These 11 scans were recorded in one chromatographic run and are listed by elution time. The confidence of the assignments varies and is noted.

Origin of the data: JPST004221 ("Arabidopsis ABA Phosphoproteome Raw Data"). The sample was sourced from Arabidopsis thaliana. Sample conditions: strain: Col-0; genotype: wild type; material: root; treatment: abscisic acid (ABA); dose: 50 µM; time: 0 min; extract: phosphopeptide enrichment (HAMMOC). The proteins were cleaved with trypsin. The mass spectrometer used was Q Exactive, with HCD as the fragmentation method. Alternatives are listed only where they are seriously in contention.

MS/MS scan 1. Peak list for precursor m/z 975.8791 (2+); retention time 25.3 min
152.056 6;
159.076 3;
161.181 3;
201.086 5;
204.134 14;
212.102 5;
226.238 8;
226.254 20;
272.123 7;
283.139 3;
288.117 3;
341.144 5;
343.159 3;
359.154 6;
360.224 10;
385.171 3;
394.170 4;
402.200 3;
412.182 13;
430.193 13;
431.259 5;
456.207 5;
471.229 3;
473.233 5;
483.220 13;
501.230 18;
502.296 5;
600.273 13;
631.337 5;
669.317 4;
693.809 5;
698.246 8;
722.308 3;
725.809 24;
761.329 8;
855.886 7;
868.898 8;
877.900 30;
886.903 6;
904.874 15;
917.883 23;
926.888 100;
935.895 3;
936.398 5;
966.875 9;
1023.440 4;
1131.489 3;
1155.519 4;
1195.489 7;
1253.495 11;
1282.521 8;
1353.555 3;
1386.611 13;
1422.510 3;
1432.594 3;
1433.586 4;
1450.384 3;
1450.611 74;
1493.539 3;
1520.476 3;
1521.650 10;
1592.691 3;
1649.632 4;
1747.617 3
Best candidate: SGRTS(ph)EPNS(ph)EDEAAGVGK - 45% or S(ph)GRTSEPNS(ph)EDEAAGVGK - 40% or other - 15%
Matched peaks (best match):
152.056 6 <?>;
159.076 3 <?>;
161.181 3 <?>;
201.086 5 <?>;
204.134 14 <y2>;
212.102 5 <?>;
226.238 8 <?>;
226.254 20 <?>;
272.123 7 <int. EAA>;
283.139 3 <?>;
288.117 3 <?>;
341.144 5 <int. EPN>;
343.159 3 <?>;
359.154 6 <?>;
360.224 10 <y4>;
385.171 3 <?>;
394.170 4 <?>;
402.200 3 <?>;
412.182 13 <?>;
430.193 13 <?>;
431.259 5 <y5>;
456.207 5 <?>;
471.229 3 <b5-98>;
473.233 5 <?>;
483.220 13 <?>;
501.230 18 <?>;
502.296 5 <y6>;
600.273 13 <b6-98>;
631.337 5 <y7>;
669.317 4 <?>;
693.809 5 <?>;
698.246 8 <b6>;
722.308 3 <?>;
725.809 24 <?>;
761.329 8 <?>;
855.886 7 <?>;
868.898 8 <?>;
877.900 30 <?>;
886.903 6 <?>;
904.874 15 <?>;
917.883 23 <?>;
926.888 100 <precursor-98(2+)>;
935.895 3 <?>;
936.398 5 <?>;
966.875 9 <precursor-18(2+)>;
1023.440 4 <?>;
1131.489 3 <?>;
1155.519 4 <y12-98>;
1195.489 7 <?>;
1253.495 11 <y12>;
1282.521 8 <?>;
1353.555 3 <?>;
1386.611 13 <?>;
1422.510 3 <b13-98>;
1432.594 3 <?>;
1433.586 4 <?>;
1450.384 3 <?>;
1450.611 74 <?>;
1493.539 3 <b14-98>;
1520.476 3 <b13>;
1521.650 10 <?>;
1592.691 3 <?>;
1649.632 4 <b16-98>;
1747.617 3 <b16>
Probably mixed in: ASAEAAPASGDSDVNM(ox)QDAK/2 at m/z 975.92, with b2 159.08, b4 359.15, b5 430.19, b6 501.23, b8 669.32, y6 722.31, y8 936.40, y9 1023.44, y11 1195.49, y12 1282.52, y13 1353.56, y14 1450.61, y15 1521.65

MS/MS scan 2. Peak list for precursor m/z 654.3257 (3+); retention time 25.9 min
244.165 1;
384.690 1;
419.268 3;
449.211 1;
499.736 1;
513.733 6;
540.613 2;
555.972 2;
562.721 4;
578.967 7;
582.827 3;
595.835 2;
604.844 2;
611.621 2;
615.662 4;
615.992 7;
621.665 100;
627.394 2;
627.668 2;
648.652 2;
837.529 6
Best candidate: AGS(ph)RREEEEPIVQRPK - 90%
Explained intensity: 80%; Cleavages seen: 4 of 15; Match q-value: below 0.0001
Matched peaks:
244.165 1 <y2>;
384.690 1 <b7-98(2+)>;
419.268 3 <y7(2+)>;
449.211 1 <b8-98(2+)>;
499.736 1 <?>;
513.733 6 <b9-98(2+)>;
540.613 2 <?>;
555.972 2 <y13(3+)>;
562.721 4 <b9(2+)>;
578.967 7 <?>;
582.827 3 <?>;
595.835 2 <?>;
604.844 2 <?>;
611.621 2 <?>;
615.662 4 <?>;
615.992 7 <?>;
621.665 100 <precursor-98(3+)>;
627.394 2 <y5>;
627.668 2 <?>;
648.652 2 <precursor-17(3+)>;
837.529 6 <y7>

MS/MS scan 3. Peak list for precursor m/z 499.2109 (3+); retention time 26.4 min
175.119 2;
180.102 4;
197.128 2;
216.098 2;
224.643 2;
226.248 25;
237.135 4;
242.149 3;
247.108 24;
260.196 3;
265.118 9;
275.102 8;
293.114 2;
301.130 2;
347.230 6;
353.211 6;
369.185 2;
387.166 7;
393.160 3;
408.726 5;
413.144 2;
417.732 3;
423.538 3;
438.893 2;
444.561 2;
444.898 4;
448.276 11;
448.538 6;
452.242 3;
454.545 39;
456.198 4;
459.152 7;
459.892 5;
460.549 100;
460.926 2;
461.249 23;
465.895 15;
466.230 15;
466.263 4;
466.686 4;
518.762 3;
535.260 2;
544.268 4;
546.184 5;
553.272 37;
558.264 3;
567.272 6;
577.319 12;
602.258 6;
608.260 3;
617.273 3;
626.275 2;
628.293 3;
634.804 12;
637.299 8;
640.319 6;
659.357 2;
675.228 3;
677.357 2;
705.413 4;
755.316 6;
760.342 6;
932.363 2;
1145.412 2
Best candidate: EYS(ph)DSEKETSLK - 95%
Explained intensity: 31%; Cleavages seen: 10 of 11; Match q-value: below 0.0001
Matched peaks:
175.119 2 <?>;
180.102 4 <?>;
197.128 2 <?>;
216.098 2 <?>;
224.643 2 <y4(2+)>;
226.248 25 <?>;
237.135 4 <?>;
242.149 3 <?>;
247.108 24 <?>;
260.196 3 <y2>;
265.118 9 <a2>;
275.102 8 <b2-18>;
293.114 2 <b2>;
301.130 2 <?>;
347.230 6 <y3>;
353.211 6 <y6(2+)>;
369.185 2 <?>;
387.166 7 <?>;
393.160 3 <?>;
408.726 5 <y7-18(2+)>;
413.144 2 <?>;
417.732 3 <y7(2+)>;
423.538 3 <?>;
438.893 2 <?>;
444.561 2 <?>;
444.898 4 <?>;
448.276 11 <y4>;
448.538 6 <?>;
452.242 3 <y8-18(2+)>;
454.545 39 <?>;
456.198 4 <y11(3+)>;
459.152 7 <?>;
459.892 5 <?>;
460.549 100 <?>;
460.926 2 <?>;
461.249 23 <y8(2+)>;
465.895 15 <?>;
466.230 15 <?>;
466.263 4 <?>;
466.686 4 <?>;
518.762 3 <y9(2+)>;
535.260 2 <?>;
544.268 4 <?>;
546.184 5 <?>;
553.272 37 <y10-98(2+)>;
558.264 3 <?>;
567.272 6 <?>;
577.319 12 <y5>;
602.258 6 <y10(2+)>;
608.260 3 <?>;
617.273 3 <?>;
626.275 2 <b11-98(2+)>;
628.293 3 <?>;
634.804 12 <y11-98(2+)>;
637.299 8 <?>;
640.319 6 <?>;
659.357 2 <?>;
675.228 3 <?>;
677.357 2 <?>;
705.413 4 <y6>;
755.316 6 <?>;
760.342 6 <?>;
932.363 2 <?>;
1145.412 2 <?>

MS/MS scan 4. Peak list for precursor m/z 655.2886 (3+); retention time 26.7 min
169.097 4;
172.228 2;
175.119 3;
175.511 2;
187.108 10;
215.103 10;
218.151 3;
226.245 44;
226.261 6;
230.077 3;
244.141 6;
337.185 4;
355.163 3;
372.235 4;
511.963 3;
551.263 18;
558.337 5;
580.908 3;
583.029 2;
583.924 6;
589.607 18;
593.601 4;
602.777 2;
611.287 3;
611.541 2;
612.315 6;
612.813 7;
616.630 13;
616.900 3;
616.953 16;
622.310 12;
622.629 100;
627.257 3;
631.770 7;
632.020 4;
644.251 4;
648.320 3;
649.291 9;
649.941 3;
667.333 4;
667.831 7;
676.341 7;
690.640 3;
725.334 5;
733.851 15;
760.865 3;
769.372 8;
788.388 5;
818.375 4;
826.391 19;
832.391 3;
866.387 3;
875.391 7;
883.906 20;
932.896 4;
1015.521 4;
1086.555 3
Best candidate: VDNADQHANLDDSVKS(ph)R - 95%
Explained intensity: 61%; Cleavages seen: 5 of 16
Matched peaks:
169.097 4 <?>;
172.228 2 <?>;
175.119 3 <y1>;
175.511 2 <?>;
187.108 10 <a2>;
215.103 10 <b2>;
218.151 3 <?>;
226.245 44 <?>;
226.261 6 <?>;
230.077 3 <int. DN>;
244.141 6 <y2-98>;
337.185 4 <y6-98(2+)>;
355.163 3 <?>;
372.235 4 <y3-98>;
511.963 3 <?>;
551.263 18 <y4-18>;
558.337 5 <y5-98>;
580.908 3 <?>;
583.029 2 <?>;
583.924 6 <y15(3+)>;
589.607 18 <?>;
593.601 4 <?>;
602.777 2 <?>;
611.287 3 <?>;
611.541 2 <?>;
612.315 6 <y11-98(2+)>;
612.813 7 <y11-98(2+) isotope>;
616.630 13 <?>;
616.900 3 <?>;
616.953 16 <?>;
622.310 12 <?>;
622.629 100 <precursor-98(3+)>;
627.257 3 <?>;
631.770 7 <?>;
632.020 4 <?>;
644.251 4 <?>;
648.320 3 <?>;
649.291 9 <precursor-18(3+)>;
649.941 3 <?>;
667.333 4 <?>;
667.831 7 <?>;
676.341 7 <y12-98(2+)>;
690.640 3 <?>;
725.334 5 <y12(2+)>;
733.851 15 <y13-98(2+)>;
760.865 3 <?>;
769.372 8 <y14-98(2+)>;
788.388 5 <y7-98>;
818.375 4 <y14(2+)>;
826.391 19 <y15-98(2+)>;
832.391 3 <?>;
866.387 3 <y15-18(2+)>;
875.391 7 <y15(2+)>;
883.906 20 <y16-98(2+)>;
932.896 4 <y16(2+)>;
1015.521 4 <y9-98>;
1086.555 3 <y10-98>

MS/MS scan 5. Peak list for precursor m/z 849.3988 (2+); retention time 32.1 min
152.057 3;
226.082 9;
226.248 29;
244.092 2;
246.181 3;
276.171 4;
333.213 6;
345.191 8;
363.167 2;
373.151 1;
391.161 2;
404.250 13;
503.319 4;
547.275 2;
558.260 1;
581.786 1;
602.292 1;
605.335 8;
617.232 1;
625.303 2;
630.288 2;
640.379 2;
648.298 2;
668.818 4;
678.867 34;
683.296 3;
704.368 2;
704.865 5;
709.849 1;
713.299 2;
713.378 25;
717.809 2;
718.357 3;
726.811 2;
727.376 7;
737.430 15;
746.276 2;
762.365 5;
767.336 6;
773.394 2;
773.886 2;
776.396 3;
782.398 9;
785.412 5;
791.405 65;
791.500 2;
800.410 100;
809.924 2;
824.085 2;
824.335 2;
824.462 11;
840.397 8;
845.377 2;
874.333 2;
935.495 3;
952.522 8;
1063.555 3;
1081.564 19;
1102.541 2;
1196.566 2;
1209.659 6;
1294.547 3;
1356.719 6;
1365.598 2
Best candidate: SSS(ph)FKEQSPHVASVK - 99%
Explained intensity: 63%; Cleavages seen: 12 of 14
Matched peaks:
152.057 3 <?>;
226.082 9 <?>;
226.248 29 <?>;
244.092 2 <b3-98>;
246.181 3 <y2>;
276.171 4 <int. FK>;
333.213 6 <y3>;
345.191 8 <?>;
363.167 2 <?>;
373.151 1 <?>;
391.161 2 <b4-98>;
404.250 13 <y4>;
503.319 4 <y5>;
547.275 2 <?>;
558.260 1 <?>;
581.786 1 <?>;
602.292 1 <?>;
605.335 8 <y11(2+)>;
617.232 1 <b5>;
625.303 2 <?>;
630.288 2 <?>;
640.379 2 <y6>;
648.298 2 <b6-98>;
668.818 4 <?>;
678.867 34 <y12(2+)>;
683.296 3 <b12(2+)>;
704.368 2 <?>;
704.865 5 <?>;
709.849 1 <?>;
713.299 2 <?>;
713.378 25 <y13-98(2+)>;
717.809 2 <b13-18(2+)>;
718.357 3 <?>;
726.811 2 <b13(2+)>;
727.376 7 <?>;
737.430 15 <y7>;
746.276 2 <b6>;
762.365 5 <y13(2+)>;
767.336 6 <b14-18(2+)>;
773.394 2 <?>;
773.886 2 <?>;
776.396 3 <?>;
782.398 9 <?>;
785.412 5 <?>;
791.405 65 <?>;
791.500 2 <?>;
800.410 100 <precursor-98(2+)>;
809.924 2 <?>;
824.085 2 <?>;
824.335 2 <?>;
824.462 11 <y8>;
840.397 8 <precursor-18(2+)>;
845.377 2 <?>;
874.333 2 <b7>;
935.495 3 <y9-17>;
952.522 8 <y9>;
1063.555 3 <y10-18>;
1081.564 19 <y10>;
1102.541 2 <?>;
1196.566 2 <b11-98>;
1209.659 6 <y11>;
1294.547 3 <b11>;
1356.719 6 <y12>;
1365.598 2 <?>

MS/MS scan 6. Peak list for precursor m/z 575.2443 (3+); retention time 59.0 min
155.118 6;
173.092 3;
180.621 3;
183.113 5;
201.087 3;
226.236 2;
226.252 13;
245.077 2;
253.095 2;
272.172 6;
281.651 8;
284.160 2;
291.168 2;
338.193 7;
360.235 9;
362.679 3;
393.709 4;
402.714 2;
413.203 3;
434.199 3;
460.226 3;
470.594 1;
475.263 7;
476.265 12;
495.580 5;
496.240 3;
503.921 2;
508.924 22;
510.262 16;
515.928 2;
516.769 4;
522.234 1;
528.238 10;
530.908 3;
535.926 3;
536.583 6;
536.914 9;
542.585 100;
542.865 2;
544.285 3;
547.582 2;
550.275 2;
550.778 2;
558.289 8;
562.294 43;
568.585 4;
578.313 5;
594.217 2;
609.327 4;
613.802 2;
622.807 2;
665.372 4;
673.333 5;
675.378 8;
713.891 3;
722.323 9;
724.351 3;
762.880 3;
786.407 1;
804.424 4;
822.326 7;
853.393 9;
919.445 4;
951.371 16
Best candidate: T(ph)VTET(ph)IDEISDGRK - 99%
Explained intensity: 60%; Cleavages seen: 8 of 13; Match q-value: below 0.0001
Matched peaks:
155.118 6 <?>;
173.092 3 <?>;
180.621 3 <y3(2+)>;
183.113 5 <b2-98>;
201.087 3 <?>;
226.236 2 <?>;
226.252 13 <?>;
245.077 2 <int. DE>;
253.095 2 <a2>;
272.172 6 <?>;
281.651 8 <y5(2+)>;
284.160 2 <b3-98>;
291.168 2 <?>;
338.193 7 <y6(2+)>;
360.235 9 <y3>;
362.679 3 <?>;
393.709 4 <y7-18(2+)>;
402.714 2 <y7(2+)>;
413.203 3 <b4-98>;
434.199 3 <?>;
460.226 3 <y8(2+)>;
470.594 1 <?>;
475.263 7 <y4>;
476.265 12 <?>;
495.580 5 <?>;
496.240 3 <?>;
503.921 2 <?>;
508.924 22 <?>;
510.262 16 <?>;
515.928 2 <?>;
516.769 4 <y9(2+)>;
522.234 1 <?>;
528.238 10 <?>;
530.908 3 <?>;
535.926 3 <?>;
536.583 6 <?>;
536.914 9 <?>;
542.585 100 <precursor-98(3+)>;
542.865 2 <?>;
544.285 3 <y5-18>;
547.582 2 <?>;
550.275 2 <?>;
550.778 2 <?>;
558.289 8 <y10-98(2+)>;
562.294 43 <y5>;
568.585 4 <?>;
578.313 5 <?>;
594.217 2 <b5-98>;
609.327 4 <?>;
613.802 2 <?>;
622.807 2 <y11-98(2+)>;
665.372 4 <?>;
673.333 5 <y12-98(2+)>;
675.378 8 <y6>;
713.891 3 <?>;
722.323 9 <y12(2+)>;
724.351 3 <?>;
762.880 3 <?>;
786.407 1 <y7-18>;
804.424 4 <y7>;
822.326 7 <b7-98>;
853.393 9 <?>;
919.445 4 <y8>;
951.371 16 <b8-98>

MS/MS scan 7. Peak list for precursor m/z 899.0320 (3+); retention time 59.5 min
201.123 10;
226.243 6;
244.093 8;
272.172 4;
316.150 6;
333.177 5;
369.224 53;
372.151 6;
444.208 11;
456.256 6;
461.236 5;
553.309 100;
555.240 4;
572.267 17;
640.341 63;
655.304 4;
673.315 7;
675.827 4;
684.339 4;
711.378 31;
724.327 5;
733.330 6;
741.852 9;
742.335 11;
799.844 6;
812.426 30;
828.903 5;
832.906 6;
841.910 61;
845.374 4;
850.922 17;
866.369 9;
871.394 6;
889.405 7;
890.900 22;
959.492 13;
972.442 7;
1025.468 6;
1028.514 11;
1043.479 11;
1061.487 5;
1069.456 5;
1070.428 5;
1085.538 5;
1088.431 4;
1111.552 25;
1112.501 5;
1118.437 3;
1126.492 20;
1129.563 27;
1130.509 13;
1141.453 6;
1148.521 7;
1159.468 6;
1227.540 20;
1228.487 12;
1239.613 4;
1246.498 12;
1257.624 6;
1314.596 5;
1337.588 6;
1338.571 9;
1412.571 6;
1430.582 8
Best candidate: TASAEGLS(ph)TNTGEEAS(ph)AITHDETSR - 15% or TASAEGLSTNT(ph)GEEAS(ph)AITHDETSR - 5% or TASAEGLST(ph)NTGEEAS(ph)AITHDETSR - 5% or other - 75%
Matched peaks (best match):
201.123 10 <?>;
226.243 6 <?>;
244.093 8 <?>;
272.172 4 <?>;
316.150 6 <?>;
333.177 5 <?>;
369.224 53 <?>;
372.151 6 <?>;
444.208 11 <?>;
456.256 6 <?>;
461.236 5 <?>;
553.309 100 <?>;
555.240 4 <?>;
572.267 17 <?>;
640.341 63 <?>;
655.304 4 <?>;
673.315 7 <?>;
675.827 4 <?>;
684.339 4 <?>;
711.378 31 <?>;
724.327 5 <?>;
733.330 6 <?>;
741.852 9 <?>;
742.335 11 <?>;
799.844 6 <?>;
812.426 30 <?>;
828.903 5 <?>;
832.906 6 <?>;
841.910 61 <?>;
845.374 4 <y7>;
850.922 17 <?>;
866.369 9 <precursor-98(3+)>;
871.394 6 <?>;
889.405 7 <?>;
890.900 22 <?>;
959.492 13 <?>;
972.442 7 <?>;
1025.468 6 <?>;
1028.514 11 <?>;
1043.479 11 <?>;
1061.487 5 <?>;
1069.456 5 <y20-98(2+)>;
1070.428 5 <?>;
1085.538 5 <?>;
1088.431 4 <?>;
1111.552 25 <?>;
1112.501 5 <?>;
1118.437 3 <y20(2+)>;
1126.492 20 <?>;
1129.563 27 <?>;
1130.509 13 <?>;
1141.453 6 <?>;
1148.521 7 <?>;
1159.468 6 <?>;
1227.540 20 <?>;
1228.487 12 <?>;
1239.613 4 <?>;
1246.498 12 <?>;
1257.624 6 <?>;
1314.596 5 <?>;
1337.588 6 <?>;
1338.571 9 <?>;
1412.571 6 <?>;
1430.582 8 <?>

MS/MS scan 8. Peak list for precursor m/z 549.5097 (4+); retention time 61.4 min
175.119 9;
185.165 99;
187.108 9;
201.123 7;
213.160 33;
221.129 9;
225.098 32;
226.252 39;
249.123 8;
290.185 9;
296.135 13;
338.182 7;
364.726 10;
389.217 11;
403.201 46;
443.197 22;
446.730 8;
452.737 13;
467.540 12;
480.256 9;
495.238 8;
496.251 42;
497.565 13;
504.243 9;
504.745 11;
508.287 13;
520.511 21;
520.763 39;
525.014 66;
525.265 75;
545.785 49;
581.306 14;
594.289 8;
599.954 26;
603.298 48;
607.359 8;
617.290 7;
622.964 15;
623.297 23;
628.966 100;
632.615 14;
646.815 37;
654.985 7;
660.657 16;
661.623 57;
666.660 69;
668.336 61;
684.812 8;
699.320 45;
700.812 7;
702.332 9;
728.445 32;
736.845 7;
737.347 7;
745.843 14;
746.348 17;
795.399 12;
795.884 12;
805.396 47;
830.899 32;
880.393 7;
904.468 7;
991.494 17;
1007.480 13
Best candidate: VLSHAVS(ph)ESDVSVHSTFASR - 95%
Explained intensity: 66%; Cleavages seen: 15 of 19; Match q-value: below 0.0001
Matched peaks:
175.119 9 <y1>;
185.165 99 <a2>;
187.108 9 <int. VS>;
201.123 7 <int. LS>;
213.160 33 <b2>;
221.129 9 <int. TF-28>;
225.098 32 <int. SH>;
226.252 39 <?>;
249.123 8 <int. TF>;
290.185 9 <?>;
296.135 13 <int. SHA>;
338.182 7 <int. LSH>;
364.726 10 <?>;
389.217 11 <?>;
403.201 46 <y7(2+)>;
443.197 22 <b8-18(2+)>;
446.730 8 <b9-98(2+)>;
452.737 13 <y8(2+)>;
467.540 12 <?>;
480.256 9 <y4>;
495.238 8 <?>;
496.251 42 <y9(2+)>;
497.565 13 <?>;
504.243 9 <b10-98(2+)>;
504.745 11 <?>;
508.287 13 <b5>;
520.511 21 <?>;
520.763 39 <?>;
525.014 66 <precursor-98(4+)>;
525.265 75 <precursor-98(4+) isotope>;
545.785 49 <y10(2+)>;
581.306 14 <y5>;
594.289 8 <y11-18(2+)>;
599.954 26 <?>;
603.298 48 <y11(2+)>;
607.359 8 <b6>;
617.290 7 <?>;
622.964 15 <?>;
623.297 23 <?>;
628.966 100 <?>;
632.615 14 <y17(3+)>;
646.815 37 <y12(2+)>;
654.985 7 <?>;
660.657 16 <?>;
661.623 57 <y18(3+)>;
666.660 69 <?>;
668.336 61 <y6>;
684.812 8 <?>;
699.320 45 <y19(3+)>;
700.812 7 <?>;
702.332 9 <y13-18(2+)>;
728.445 32 <?>;
736.845 7 <?>;
737.347 7 <?>;
745.843 14 <y14-98(2+)>;
746.348 17 <y14-98(2+) isotope>;
795.399 12 <?>;
795.884 12 <?>;
805.396 47 <y7>;
830.899 32 <y16-98(2+)>;
880.393 7 <?>;
904.468 7 <y8>;
991.494 17 <y9>;
1007.480 13 <b10-98>

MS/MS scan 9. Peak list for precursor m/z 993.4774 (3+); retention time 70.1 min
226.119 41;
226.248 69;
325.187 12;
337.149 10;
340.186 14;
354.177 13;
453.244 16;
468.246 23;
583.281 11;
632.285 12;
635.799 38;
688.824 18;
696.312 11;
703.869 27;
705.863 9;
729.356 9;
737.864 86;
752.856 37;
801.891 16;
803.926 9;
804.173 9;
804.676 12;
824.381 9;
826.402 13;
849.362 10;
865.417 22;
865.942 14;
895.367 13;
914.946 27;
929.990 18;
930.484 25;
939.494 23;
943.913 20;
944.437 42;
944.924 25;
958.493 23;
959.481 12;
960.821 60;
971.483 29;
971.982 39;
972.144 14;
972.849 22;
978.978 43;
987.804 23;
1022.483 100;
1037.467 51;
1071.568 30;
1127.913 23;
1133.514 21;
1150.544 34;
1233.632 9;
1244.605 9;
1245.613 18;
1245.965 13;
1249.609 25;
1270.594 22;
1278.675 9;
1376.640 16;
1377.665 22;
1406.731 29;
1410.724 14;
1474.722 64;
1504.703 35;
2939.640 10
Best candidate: RIS(ph)EDKDIPLEQPQVQPTSM(ox)SDLQK - 90%
Explained intensity: 69%; Cleavages seen: 8 of 24; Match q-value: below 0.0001
Matched peaks:
226.119 41 <int. QP>;
226.248 69 <?>;
325.187 12 <int. PQV>;
337.149 10 <?>;
340.186 14 <int. PLE>;
354.177 13 <int. QPQ>;
453.244 16 <int. QPQV>;
468.246 23 <int. PLEQ>;
583.281 11 <b5-98>;
632.285 12 <?>;
635.799 38 <?>;
688.824 18 <b11(2+)>;
696.312 11 <?>;
703.869 27 <b12-98(2+)>;
705.863 9 <y13-64(2+)>;
729.356 9 <y13-17(2+)>;
737.864 86 <y13(2+)>;
752.856 37 <b12(2+)>;
801.891 16 <y14(2+)>;
803.926 9 <?>;
804.173 9 <?>;
804.676 12 <?>;
824.381 9 <y7>;
826.402 13 <b7-98>;
849.362 10 <?>;
865.417 22 <b14(2+)>;
865.942 14 <?>;
895.367 13 <?>;
914.946 27 <b15(2+)>;
929.990 18 <b16-98(2+)>;
930.484 25 <b16-98(2+) isotope>;
939.494 23 <b8-98>;
943.913 20 <?>;
944.437 42 <?>;
944.924 25 <?>;
958.493 23 <?>;
959.481 12 <?>;
960.821 60 <precursor-98(3+)>;
971.483 29 <y17(2+)>;
971.982 39 <y17(2+) isotope>;
972.144 14 <precursor-64(3+)>;
972.849 22 <?>;
978.978 43 <b16(2+)>;
987.804 23 <precursor-17(3+)>;
1022.483 100 <y9>;
1037.467 51 <b8>;
1071.568 30 <?>;
1127.913 23 <?>;
1133.514 21 <y10-17>;
1150.544 34 <y10>;
1233.632 9 <?>;
1244.605 9 <?>;
1245.613 18 <?>;
1245.965 13 <?>;
1249.609 25 <y11>;
1270.594 22 <?>;
1278.675 9 <b11-98>;
1376.640 16 <b11>;
1377.665 22 <y12>;
1406.731 29 <b12-98>;
1410.724 14 <y13-64>;
1474.722 64 <y13>;
1504.703 35 <b12>;
2939.640 10 <?>

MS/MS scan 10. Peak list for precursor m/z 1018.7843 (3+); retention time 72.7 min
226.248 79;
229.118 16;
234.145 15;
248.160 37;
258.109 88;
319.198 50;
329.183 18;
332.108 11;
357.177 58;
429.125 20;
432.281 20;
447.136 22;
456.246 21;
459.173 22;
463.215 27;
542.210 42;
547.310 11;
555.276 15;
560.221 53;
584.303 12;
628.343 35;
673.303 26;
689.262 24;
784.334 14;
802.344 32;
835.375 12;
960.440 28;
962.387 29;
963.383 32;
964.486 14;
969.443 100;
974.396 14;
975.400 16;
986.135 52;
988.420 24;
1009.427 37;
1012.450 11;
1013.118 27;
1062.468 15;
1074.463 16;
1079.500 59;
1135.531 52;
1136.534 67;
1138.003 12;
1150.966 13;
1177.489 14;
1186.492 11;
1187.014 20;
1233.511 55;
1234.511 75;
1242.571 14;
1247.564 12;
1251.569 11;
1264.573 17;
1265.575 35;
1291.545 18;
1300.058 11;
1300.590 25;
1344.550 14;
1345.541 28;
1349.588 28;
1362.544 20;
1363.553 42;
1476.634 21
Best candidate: DAAVVQVASSEHKS(ph)ENNEPFSGLDGGDSK - 35% or DAAVVQVAS(ph)SEHKSENNEPFSGLDGGDSK - 35% or DAAVVQVASS(ph)EHKSENNEPFSGLDGGDSK - 20%
Matched peaks (best match):
226.248 79 <?>;
229.118 16 <?>;
234.145 15 <y2>;
248.160 37 <?>;
258.109 88 <b3>;
319.198 50 <?>;
329.183 18 <a4>;
332.108 11 <?>;
357.177 58 <b4>;
429.125 20 <?>;
432.281 20 <?>;
447.136 22 <?>;
456.246 21 <b5>;
459.173 22 <?>;
463.215 27 <y5>;
542.210 42 <?>;
547.310 11 <?>;
555.276 15 <?>;
560.221 53 <?>;
584.303 12 <b6>;
628.343 35 <?>;
673.303 26 <?>;
689.262 24 <?>;
784.334 14 <?>;
802.344 32 <?>;
835.375 12 <y9>;
960.440 28 <?>;
962.387 29 <?>;
963.383 32 <?>;
964.486 14 <?>;
969.443 100 <?>;
974.396 14 <?>;
975.400 16 <?>;
986.135 52 <precursor-98(3+)>;
988.420 24 <b18(2+)>;
1009.427 37 <?>;
1012.450 11 <?>;
1013.118 27 <precursor-17(3+)>;
1062.468 15 <y11-17>;
1074.463 16 <?>;
1079.500 59 <y11>;
1135.531 52 <?>;
1136.534 67 <?>;
1138.003 12 <?>;
1150.966 13 <y21(2+)>;
1177.489 14 <y22-18(2+)>;
1186.492 11 <y22(2+)>;
1187.014 20 <?>;
1233.511 55 <?>;
1234.511 75 <?>;
1242.571 14 <?>;
1247.564 12 <b24-98(2+)>;
1251.569 11 <?>;
1264.573 17 <?>;
1265.575 35 <?>;
1291.545 18 <y24-17(2+)>;
1300.058 11 <y24(2+)>;
1300.590 25 <y25-98(2+)>;
1344.550 14 <?>;
1345.541 28 <?>;
1349.588 28 <y25(2+)>;
1362.544 20 <?>;
1363.553 42 <?>;
1476.634 21 <?>

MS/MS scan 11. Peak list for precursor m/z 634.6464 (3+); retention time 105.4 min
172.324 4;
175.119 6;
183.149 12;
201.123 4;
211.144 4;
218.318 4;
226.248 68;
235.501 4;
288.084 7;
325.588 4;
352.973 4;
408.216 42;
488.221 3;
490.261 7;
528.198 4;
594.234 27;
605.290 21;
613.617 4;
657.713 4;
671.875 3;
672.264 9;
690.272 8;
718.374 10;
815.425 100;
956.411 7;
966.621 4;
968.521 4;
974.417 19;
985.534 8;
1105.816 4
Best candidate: RYM(ox)GT(ph)IVGISDLDPLR - 60% or RY(ph)M(ox)GTIVGISDLDPLR - 25% or other - 15%
Matched peaks (best match):
172.324 4 <?>;
175.119 6 <y1>;
183.149 12 <int. PL-28>;
201.123 4 <int. IS>;
211.144 4 <int. PL>;
218.318 4 <?>;
226.248 68 <?>;
235.501 4 <?>;
288.084 7 <?>;
325.588 4 <?>;
352.973 4 <?>;
408.216 42 <y7(2+)>;
488.221 3 <?>;
490.261 7 <?>;
528.198 4 <?>;
594.234 27 <?>;
605.290 21 <?>;
613.617 4 <?>;
657.713 4 <?>;
671.875 3 <?>;
672.264 9 <?>;
690.272 8 <?>;
718.374 10 <?>;
815.425 100 <y7>;
956.411 7 <b8-18>;
966.621 4 <?>;
968.521 4 <?>;
974.417 19 <b8>;
985.534 8 <y9>;
1105.816 4 <?>